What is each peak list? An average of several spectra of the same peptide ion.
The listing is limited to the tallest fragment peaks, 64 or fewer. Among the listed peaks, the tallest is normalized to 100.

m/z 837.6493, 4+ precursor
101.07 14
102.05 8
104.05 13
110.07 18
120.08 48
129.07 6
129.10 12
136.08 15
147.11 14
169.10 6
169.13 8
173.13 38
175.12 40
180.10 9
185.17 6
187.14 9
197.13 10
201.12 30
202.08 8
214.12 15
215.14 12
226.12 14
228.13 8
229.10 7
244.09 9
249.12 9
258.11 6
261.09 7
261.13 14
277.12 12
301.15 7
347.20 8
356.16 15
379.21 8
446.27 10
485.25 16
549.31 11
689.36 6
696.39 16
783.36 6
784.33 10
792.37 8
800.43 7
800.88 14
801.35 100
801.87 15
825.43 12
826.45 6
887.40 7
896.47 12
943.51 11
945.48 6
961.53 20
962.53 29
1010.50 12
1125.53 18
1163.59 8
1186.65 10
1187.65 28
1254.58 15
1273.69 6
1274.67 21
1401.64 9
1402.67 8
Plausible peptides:
#1 MC[Carbamidomethyl]LVMEQMGLVVEAHHHEVATAGQNEVATR, toss-up, 60%
Annotation:
y1: 175.12
y3: 347.20
y4: 446.27
y6: 689.36
y9: 945.48
y15-NH3^2+: 801.87
Q immonium: 101.07
E immonium: 102.05
M immonium: 104.05
H immonium: 110.07

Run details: Sample: Escherichia coli. Method used for fragmentation: HCD.